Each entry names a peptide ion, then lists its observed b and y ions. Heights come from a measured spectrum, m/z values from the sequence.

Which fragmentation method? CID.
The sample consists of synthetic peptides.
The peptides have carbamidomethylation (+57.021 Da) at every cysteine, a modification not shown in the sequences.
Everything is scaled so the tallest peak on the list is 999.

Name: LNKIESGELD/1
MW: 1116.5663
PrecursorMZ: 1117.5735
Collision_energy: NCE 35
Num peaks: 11
356.229 30 b3
469.313 110 b4
598.356 190 b5
649.268 40 y6
685.388 90 b6
742.409 90 b7
762.352 40 y7
871.452 519 b8
890.447 180 y8
984.536 999 b9
1004.490 40 y9

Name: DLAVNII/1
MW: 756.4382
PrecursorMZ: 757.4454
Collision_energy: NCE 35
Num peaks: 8
300.155 30 b3
359.229 40 y3
399.224 100 b4
458.297 20 y4
513.267 130 b5
529.334 20 y5
626.351 999 b6
642.419 20 y6

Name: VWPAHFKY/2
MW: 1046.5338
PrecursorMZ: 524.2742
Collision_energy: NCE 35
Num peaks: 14
182.081 50 y1
286.155 420 b2
296.156 100 b5^2
310.176 20 y2
381.700 150 y6^2
433.737 120 b7^2
457.245 30 y3
474.740 70 y7^2
591.304 20 b5
594.303 10 y4
665.341 20 y5
738.372 20 b6
762.393 999 y6
866.467 50 b7

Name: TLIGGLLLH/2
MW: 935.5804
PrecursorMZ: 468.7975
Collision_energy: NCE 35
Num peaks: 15
215.139 519 b2
269.161 20 y2
328.223 170 b3
361.732 180 y7^2
382.245 30 y3
385.245 50 b4
418.274 20 y8^2
442.266 10 b5
495.329 20 y4
552.350 100 y5
555.350 20 b6
609.372 529 y6
668.434 20 b7
722.456 999 y7
781.518 10 b8

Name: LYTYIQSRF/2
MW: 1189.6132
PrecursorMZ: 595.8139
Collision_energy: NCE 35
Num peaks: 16
277.155 204 b2
322.187 61 y2
378.202 163 b3
409.219 224 y3
457.740 61 y7^2
513.274 999 b8^2
537.278 326 y4
539.272 20 y8^2
541.266 61 b4
650.362 245 y5
654.350 143 b5
782.408 122 b6
813.425 224 y6
869.440 41 b7
914.473 693 y7
1025.542 224 b8

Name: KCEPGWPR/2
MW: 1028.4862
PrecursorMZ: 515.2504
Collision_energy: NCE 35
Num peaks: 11
175.119 20 y1
272.172 210 y2
289.133 80 b2
306.666 10 y5^2
418.175 150 b3
451.203 90 y7^2
458.251 20 y3
612.325 919 y5
741.368 390 y6
758.329 70 b6
901.398 999 y7

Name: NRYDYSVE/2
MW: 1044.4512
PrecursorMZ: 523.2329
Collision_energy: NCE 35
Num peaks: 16
148.060 34 y1
247.129 126 y2
271.151 34 b2
275.124 23 b4^2
334.161 103 y3
356.656 23 b5^2
400.172 23 b6^2
434.215 23 b3
449.706 390 b7^2
497.224 126 y4
549.242 80 b4
612.251 11 y5
712.305 184 b5
775.314 46 y6
799.337 253 b6
898.405 999 b7